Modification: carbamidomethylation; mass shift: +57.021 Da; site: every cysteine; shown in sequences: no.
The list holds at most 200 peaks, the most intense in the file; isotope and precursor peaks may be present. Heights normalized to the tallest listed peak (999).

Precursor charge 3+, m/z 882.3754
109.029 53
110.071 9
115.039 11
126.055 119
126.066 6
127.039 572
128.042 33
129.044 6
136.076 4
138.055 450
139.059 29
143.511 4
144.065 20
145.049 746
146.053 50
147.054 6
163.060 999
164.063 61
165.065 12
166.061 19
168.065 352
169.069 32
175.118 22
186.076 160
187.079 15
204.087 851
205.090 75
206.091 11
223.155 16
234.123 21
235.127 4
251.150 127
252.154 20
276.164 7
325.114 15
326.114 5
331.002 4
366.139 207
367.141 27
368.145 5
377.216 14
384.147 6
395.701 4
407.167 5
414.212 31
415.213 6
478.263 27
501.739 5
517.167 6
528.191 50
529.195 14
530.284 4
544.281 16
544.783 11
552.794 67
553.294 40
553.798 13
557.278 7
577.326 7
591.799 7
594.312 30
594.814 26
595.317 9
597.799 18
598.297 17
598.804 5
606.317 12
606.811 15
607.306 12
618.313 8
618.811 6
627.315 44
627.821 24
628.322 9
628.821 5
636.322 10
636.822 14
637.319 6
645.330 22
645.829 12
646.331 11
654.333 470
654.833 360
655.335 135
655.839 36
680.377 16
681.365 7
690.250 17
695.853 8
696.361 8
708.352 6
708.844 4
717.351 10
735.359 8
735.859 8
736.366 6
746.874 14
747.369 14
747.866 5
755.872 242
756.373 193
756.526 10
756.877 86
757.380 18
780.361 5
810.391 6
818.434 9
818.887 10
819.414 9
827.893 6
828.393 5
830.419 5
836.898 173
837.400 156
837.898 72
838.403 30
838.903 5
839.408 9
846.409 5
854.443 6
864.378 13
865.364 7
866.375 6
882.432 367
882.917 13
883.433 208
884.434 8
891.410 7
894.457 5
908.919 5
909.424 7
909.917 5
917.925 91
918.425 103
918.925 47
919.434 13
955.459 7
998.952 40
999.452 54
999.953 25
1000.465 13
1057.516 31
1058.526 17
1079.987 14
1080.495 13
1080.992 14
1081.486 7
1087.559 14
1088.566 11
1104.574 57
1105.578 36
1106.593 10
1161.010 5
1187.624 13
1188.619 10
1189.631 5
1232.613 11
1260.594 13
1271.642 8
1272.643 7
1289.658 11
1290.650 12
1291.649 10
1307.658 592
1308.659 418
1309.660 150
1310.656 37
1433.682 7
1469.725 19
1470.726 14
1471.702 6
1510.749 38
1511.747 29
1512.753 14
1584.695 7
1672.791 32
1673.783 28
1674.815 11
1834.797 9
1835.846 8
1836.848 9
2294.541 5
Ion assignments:
- y1, 175.118
- y3, 377.216
- y4, 478.263
- b2, 251.150
- b3, 414.212
- b5, 627.315
- a2, 223.155
- oxonium HexNAc fragment, 138.055
- oxonium HexNAc fragment, 144.065
- oxonium HexNAc-2H2O, 168.065
- oxonium HexNAc-H2O, 186.076
- oxonium HexNAc, 204.087
- oxonium HexHexNAc, 366.139
- oxonium Hex2HexNAc, 528.191
- Y0(2+), 552.794
- Y1(2+), 654.333
- Y2(2+), 755.872
- Y3(2+), 836.898
- Y4(2+), 917.925
- Y5(2+), 998.952
- Y0, 1104.574
- Y1, 1307.658
- Y2, 1510.749
- Y3, 1672.791
- oxonium HexNAc fragment+i, 139.059
- oxonium HexNAc-2H2O+i, 169.069
- oxonium HexNAc-H2O+i, 187.079
- oxonium HexNAc+i, 205.090
- oxonium HexNAc+2i, 206.091
- b2+i, 252.154
- oxonium HexHexNAc+i, 367.141
- oxonium HexHexNAc+2i, 368.145
- b3+i, 415.213
- oxonium Hex2HexNAc+i, 529.195
- Y0(2+)+i, 553.294
- Y0(2+)+2i, 553.798
- b5+i, 628.322
- Y1(2+)+i, 654.833
- Y1(2+)+2i, 655.335
- Y1(2+)+3i, 655.839
- Y2(2+)+i, 756.373
- Y2(2+)+2i, 756.877
- Y2(2+)+3i, 757.380
- Y3(2+)+i, 837.400
- Y3(2+)+2i, 837.898
- Y3(2+)+3i, 838.403
- Y4(2+)+i, 918.425
- Y4(2+)+2i, 918.925
- Y4(2+)+3i, 919.434
- Y5(2+)+i, 999.452
- Y5(2+)+2i, 999.953
- Y0+i, 1105.578
- Y1+i, 1308.659
- Y1+2i, 1309.660
- Y1+3i, 1310.656
- Y2+i, 1511.747
- Y2+2i, 1512.753
- Y3+i, 1673.783
Suggested sequence: LHYN[+1540.5285]VTTTR [0.90]
Modified residues: an N-glycan of composition HexNAc2Hex7 on N4 | Elemental formula: C106H173N17O60 | Theoretical neutral mass: 2644.1009 Da | Explained intensity: 60% | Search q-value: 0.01 | Source protein: Maternal embryonic leucine zipper kinase (MELK, Q14680) | Location: 559-567 | Order not shown by the fragments: L1-H2, N4-V5

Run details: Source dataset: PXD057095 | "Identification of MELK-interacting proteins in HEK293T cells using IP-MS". The origin of the sample is Homo sapiens. Sample details: strain: HEK293T; material: cell lysate; extract: anti-FLAG immunoprecipitate, 3×FLAG peptide eluate; time: 48 h after transfection. Enzyme used for proteolysis: trypsin. MS2 spectra: HCD, acquired on Q Exactive HF.